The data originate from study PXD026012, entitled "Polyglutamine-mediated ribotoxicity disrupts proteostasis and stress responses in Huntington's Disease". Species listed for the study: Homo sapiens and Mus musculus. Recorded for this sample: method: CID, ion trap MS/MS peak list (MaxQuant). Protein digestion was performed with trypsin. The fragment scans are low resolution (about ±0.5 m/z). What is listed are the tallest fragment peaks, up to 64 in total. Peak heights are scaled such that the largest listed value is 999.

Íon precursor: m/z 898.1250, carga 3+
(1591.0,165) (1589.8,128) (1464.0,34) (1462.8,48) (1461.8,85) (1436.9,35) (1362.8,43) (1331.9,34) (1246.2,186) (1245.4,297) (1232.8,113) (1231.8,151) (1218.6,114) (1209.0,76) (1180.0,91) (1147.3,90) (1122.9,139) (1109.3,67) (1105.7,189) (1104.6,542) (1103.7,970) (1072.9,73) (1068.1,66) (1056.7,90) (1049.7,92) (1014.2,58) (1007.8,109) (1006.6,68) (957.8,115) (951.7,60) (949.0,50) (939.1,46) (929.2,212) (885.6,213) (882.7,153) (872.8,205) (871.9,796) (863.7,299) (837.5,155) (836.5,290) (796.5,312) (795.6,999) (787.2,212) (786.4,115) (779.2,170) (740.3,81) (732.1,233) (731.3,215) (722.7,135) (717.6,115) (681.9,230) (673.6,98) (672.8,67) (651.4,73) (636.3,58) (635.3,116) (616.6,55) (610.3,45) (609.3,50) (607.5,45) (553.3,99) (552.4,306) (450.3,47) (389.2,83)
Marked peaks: none made
Sequence: no confident match
Observed mass: 2691.353 Da